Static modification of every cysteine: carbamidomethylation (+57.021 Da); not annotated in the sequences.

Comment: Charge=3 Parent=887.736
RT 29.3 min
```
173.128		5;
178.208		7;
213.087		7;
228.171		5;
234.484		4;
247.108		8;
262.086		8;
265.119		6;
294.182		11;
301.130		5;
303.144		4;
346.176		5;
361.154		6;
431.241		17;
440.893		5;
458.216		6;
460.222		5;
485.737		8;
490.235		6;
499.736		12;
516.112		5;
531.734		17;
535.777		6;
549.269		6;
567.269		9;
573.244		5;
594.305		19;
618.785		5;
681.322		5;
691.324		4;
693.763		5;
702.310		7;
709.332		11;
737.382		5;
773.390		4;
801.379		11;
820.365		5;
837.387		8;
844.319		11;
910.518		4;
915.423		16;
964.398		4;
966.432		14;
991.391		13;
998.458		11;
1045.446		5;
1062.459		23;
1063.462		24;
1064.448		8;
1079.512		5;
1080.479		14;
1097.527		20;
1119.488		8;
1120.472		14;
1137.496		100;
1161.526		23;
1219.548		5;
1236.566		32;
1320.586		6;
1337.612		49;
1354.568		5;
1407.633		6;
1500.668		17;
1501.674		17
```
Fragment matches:
y2: 294.182
y3: 431.241
y4: 594.305
y5: 709.332
y6: 837.387
y7: 966.432
y8: 1080.479
y9: 1137.496
y10: 1236.566
y10++: 618.785
y11: 1337.612
y12: 1500.668
b2: 228.171
b4: 490.235
b6: 702.310
b7: 801.379
b9: 915.423
b9++: 458.216
b10: 1062.459
b10++: 531.734
b11: 1161.526
y5-H2O: 691.324
y6-NH3: 820.365
y9-H2O: 1119.488
y9-NH3: 1120.472
y10-NH3: 1219.548
y11-NH3: 1320.586
b7-CH4SO: 737.382
b10-CH4SO: 998.458
b11-CH4SO: 1097.527
b13-H2O: 1407.633
a7: 773.390
int. PD: 213.087
int. YT-H2O: 247.108
int. GGM[Oxidation]: 262.086
int. YT: 265.119
int. YH: 301.130
int. VGGM[Oxidation]: 361.154
b10 M+1: 1063.462
y12 M+1: 1501.674
Match: VKDM[Oxidation]PDVGGM[Oxidation]VYTVGNEQDYHFK 99%
Modified residues: oxidation on M4 and oxidation on M10
Elemental formula: C116H173N29O39S2
Explained intensity: 79%
Bond coverage: 17 of 22
Protein: Arginine--tRNA ligase (argS, A5FND6)
Location: 341-363
Precursor neutral mass: 2660.186 Da
Order not shown by the fragments: V1-K2, D3-M4, P5-D6, F22-K23

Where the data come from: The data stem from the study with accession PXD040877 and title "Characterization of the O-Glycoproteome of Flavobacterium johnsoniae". Sample source (organism): Flavobacterium johnsoniae UW101. Conditions of this sample: strain: UW101; extract: SDS-PAGE gel bands, trypsin digest. Digested with trypsin. MS/MS acquired on Orbitrap Fusion Lumos.